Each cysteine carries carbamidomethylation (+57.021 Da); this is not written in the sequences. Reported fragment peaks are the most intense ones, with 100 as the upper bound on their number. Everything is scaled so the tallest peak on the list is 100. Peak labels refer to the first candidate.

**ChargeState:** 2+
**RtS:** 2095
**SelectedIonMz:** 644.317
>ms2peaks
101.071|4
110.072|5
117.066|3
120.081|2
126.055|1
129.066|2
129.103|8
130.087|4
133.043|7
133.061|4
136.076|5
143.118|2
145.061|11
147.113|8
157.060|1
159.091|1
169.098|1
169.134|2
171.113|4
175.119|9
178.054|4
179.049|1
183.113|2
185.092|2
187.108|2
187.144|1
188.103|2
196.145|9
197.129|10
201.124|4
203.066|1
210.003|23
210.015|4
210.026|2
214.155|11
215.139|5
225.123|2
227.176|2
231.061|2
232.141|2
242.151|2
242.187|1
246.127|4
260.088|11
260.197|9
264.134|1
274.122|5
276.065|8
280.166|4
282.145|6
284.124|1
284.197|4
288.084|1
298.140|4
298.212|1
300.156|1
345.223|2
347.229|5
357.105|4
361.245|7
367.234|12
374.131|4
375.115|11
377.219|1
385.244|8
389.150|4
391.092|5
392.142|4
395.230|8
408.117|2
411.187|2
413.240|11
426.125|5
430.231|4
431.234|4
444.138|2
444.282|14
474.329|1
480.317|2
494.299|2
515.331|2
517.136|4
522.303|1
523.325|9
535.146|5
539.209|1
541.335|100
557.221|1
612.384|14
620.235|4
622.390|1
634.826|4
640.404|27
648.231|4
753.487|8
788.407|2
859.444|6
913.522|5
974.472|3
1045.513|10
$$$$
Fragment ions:
147.11: y1+
260.20: y2+
347.23: y3+
444.28: y4+
541.34: y5+
640.40: y6+
753.49: y7+
913.52: y8+
145.06: b2+
260.09: b3+
375.12: b4+
535.15: b5+
648.23: b6+
129.10: y1-H2O+
130.09: y1-NH3+
242.19: y2-H2O+
523.33: y5-H2O+
622.39: y6-H2O+
357.11: b4-H2O+
517.14: b5-H2O+
117.07: a2+
620.24: a6+
169.13: internal VP-CO
183.11: internal SI-H2O
185.09: internal PS
197.13: internal VP
201.12: internal SI
203.07: internal DD-CO
231.06: internal DD
246.13: internal CI-CO
264.13: internal PPS-H2O
274.12: internal CI
276.07: internal DC
282.15: internal PPS
288.08: internal GDD
389.15: internal DCI
391.09: internal DDC
395.23: internal PPSI
133.04: Imm-C(cam)
Top candidate: SGDDCIVPPSIK
Chance of being right: 99%
Modifications: only the fixed ones | Formula: C54H90N14O20S | Calculated monoisotopic mass: 1286.6177 Da | Share of listed intensity explained: 57% | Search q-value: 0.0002 | Protein match: Uncharacterized protein (BOX15_Mlig004483g1, A0A267ELJ2) | Residues: 181-192 | Species: Macrostomum lignano | Observed mass: 1286.619 Da | Order taken from the database: S1-G2

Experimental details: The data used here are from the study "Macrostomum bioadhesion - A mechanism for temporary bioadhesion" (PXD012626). Sample origin: Macrostomum lignano. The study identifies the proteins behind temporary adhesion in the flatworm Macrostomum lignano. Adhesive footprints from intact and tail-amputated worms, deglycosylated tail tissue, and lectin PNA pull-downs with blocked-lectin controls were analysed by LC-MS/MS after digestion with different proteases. Sample details: strain: DV1; material: tail tissue; extract: deglycosylated. The digest was prepared with trypsin. These are HCD spectra acquired on Q Exactive.